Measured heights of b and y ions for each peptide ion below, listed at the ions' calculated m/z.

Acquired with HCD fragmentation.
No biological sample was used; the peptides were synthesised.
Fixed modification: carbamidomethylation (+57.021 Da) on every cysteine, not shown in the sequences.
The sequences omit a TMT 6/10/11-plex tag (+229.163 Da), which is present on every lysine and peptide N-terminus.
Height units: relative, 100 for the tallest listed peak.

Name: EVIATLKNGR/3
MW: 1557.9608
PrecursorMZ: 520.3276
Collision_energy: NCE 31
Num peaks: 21
175.119 43 y1
232.140 43 y2
346.183 9 y3
359.213 35 b1
408.766 4 y5^2
458.281 48 b2
459.290 9 y6^2
494.809 13 y7^2
551.351 30 y8^2
571.365 43 b3
600.885 65 y9^2
607.400 74 b7^2
642.402 52 b4
664.421 43 b8^2
692.932 87 b9^2
703.441 100 y4
743.450 39 b5
856.534 9 b6
917.573 9 y6
988.610 13 y7
1101.694 9 y8

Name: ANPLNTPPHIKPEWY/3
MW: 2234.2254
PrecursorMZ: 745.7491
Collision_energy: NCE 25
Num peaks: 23
301.207 4 b1
368.160 5 y2
415.250 19 b2
586.325 33 b9^2
594.256 18 y4
601.332 9 y7^2
625.387 12 b4
642.867 18 b10^2
649.858 8 y8^2
698.385 100 y9^2
739.430 24 b5
748.909 10 y10^2
805.930 2 y11^2
821.496 33 b11^2
840.478 37 b6
910.998 3 y13^2
934.543 1 b13^2
951.514 15 y5
968.020 1 y14^2
1064.598 8 y6
1201.657 3 y7
1298.709 7 y8
1395.762 3 y9

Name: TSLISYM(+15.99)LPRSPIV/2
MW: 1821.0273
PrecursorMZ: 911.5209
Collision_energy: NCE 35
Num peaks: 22
231.170 7 y2
328.223 19 y3
331.218 51 b1
415.255 13 y4
418.250 61 b2
531.334 100 b3
571.356 2 y5
644.418 74 b4
668.409 52 y6
704.397 9 b10^2
731.450 44 b5
747.913 5 b11^2
781.493 17 y7
852.981 6 b13^2
894.513 27 b6
928.528 4 y8
1041.549 16 b7
1154.633 13 b8
1178.624 11 y10
1291.708 6 y11
1404.792 2 y12
1491.824 3 y13

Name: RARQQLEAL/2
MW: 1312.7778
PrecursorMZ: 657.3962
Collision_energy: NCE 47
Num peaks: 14
132.102 75 y1
203.139 38 y2
371.238 100 b4^2
386.271 41 b1
435.267 47 b5^2
457.308 34 b2
491.809 9 b6^2
556.330 53 b7^2
591.849 6 b8^2
613.410 6 b3
741.468 19 b4
857.484 6 y7
869.527 6 b5
928.521 19 y8